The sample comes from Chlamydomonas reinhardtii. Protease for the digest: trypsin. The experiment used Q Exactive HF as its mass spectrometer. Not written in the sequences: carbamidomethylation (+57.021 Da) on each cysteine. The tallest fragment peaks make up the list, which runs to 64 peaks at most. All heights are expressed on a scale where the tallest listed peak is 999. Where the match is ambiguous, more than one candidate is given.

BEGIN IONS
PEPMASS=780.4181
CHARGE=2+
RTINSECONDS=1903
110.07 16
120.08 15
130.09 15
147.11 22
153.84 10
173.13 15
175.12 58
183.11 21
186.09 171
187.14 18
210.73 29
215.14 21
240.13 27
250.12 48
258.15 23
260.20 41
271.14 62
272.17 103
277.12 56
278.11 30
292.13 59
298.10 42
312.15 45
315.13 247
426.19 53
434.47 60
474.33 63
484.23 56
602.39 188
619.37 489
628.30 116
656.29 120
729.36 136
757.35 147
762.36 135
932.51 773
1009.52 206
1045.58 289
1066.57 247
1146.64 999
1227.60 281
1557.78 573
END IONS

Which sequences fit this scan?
{"GQEVTITNDGATILK": 0.99}

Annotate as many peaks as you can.
y1-NH3 = 130.09; y1 = 147.11; b2 = 186.09; internal TI-CO = 187.14; internal TI = 215.14; y2 = 260.20; b3-NH3 = 298.10; b3 = 315.13; y4 = 474.33; y6 = 602.39; y9 = 932.51; y10 = 1045.58; y11 = 1146.64